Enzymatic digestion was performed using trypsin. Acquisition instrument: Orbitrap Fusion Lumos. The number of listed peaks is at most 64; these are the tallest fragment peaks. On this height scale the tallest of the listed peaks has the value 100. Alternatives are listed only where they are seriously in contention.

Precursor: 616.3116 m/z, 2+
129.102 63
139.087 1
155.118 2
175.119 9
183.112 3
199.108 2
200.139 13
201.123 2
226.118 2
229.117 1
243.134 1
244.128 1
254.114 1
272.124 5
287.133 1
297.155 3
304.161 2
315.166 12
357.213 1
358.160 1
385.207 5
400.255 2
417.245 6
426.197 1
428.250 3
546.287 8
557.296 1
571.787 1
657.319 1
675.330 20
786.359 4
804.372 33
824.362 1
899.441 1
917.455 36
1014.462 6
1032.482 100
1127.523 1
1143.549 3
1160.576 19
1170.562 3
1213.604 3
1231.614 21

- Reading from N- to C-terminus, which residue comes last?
  R, that is, arginine.

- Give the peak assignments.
  175.119 y1, 304.161 y2, 417.245 y3, 546.287 y4, 675.330 y5, 804.372 y6, 917.455 y7, 1032.482 y8, 1160.576 y9, 200.139 b2, 315.166 b3, 428.250 b4, 557.296 b5, 287.133 y2-NH3, 657.319 y5-H2O, 786.359 y6-H2O, 899.441 y7-H2O, 1143.549 y9-NH3, 571.787 y9-H2O^2, 183.112 b2-NH3, 297.155 b3-H2O, 400.255 a4, 1231.614 parent, 201.123 internal DL-CO, 229.117 internal DL, 243.134 internal LE, 244.128 internal KD, 357.213 internal KDL, 358.160 internal DLE

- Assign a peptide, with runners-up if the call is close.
  AKDLEEELER (prob. 99%)